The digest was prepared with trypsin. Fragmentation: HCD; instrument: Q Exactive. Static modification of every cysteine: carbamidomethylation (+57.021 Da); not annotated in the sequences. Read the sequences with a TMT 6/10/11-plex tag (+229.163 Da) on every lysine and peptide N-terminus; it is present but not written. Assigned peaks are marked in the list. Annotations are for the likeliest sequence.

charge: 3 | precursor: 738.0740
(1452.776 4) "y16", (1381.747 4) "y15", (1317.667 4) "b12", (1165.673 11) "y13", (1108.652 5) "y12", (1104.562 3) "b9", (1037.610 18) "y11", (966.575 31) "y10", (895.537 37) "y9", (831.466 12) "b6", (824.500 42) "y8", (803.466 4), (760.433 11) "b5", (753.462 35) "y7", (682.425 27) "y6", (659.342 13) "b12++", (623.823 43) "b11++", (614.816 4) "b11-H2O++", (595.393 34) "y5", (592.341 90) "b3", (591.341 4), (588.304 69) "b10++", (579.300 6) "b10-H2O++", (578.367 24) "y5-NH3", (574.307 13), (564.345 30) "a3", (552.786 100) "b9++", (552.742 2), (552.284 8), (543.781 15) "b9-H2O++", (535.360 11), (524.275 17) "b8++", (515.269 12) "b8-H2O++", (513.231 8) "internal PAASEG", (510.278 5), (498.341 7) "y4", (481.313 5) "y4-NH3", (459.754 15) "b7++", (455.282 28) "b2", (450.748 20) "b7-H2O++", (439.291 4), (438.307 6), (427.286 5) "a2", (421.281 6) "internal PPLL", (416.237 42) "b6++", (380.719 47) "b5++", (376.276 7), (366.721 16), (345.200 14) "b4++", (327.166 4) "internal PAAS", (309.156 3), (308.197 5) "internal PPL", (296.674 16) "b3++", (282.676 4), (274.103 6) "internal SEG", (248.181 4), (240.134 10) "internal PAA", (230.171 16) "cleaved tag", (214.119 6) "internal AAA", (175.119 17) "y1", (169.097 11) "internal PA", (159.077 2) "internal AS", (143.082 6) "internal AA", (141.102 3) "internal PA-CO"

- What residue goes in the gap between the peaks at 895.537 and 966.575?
  With a residue mass of 71.037, alanine (A) matches the gap of 71.038.

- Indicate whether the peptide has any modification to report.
  No modifications to list.

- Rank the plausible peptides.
  PQHPAASEGAAAAAASPPLLR (confidence 0.99)